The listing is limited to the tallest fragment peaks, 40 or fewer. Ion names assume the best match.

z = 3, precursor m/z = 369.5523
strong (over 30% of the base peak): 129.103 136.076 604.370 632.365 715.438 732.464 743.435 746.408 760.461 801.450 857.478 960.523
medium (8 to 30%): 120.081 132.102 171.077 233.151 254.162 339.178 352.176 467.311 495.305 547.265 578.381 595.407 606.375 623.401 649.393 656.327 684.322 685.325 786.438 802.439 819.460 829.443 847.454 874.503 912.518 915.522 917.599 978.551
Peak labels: nothing assigned
Proposed peptides: no reliable match

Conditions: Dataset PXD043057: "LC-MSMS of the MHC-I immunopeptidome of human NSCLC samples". Material from Homo sapiens was analysed. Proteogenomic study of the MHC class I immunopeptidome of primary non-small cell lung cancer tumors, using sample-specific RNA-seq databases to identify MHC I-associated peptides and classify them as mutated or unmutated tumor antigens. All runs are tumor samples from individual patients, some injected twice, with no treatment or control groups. Take into account that no protease digestion was applied to these peptides. Mass spectrometer used: orbitrap.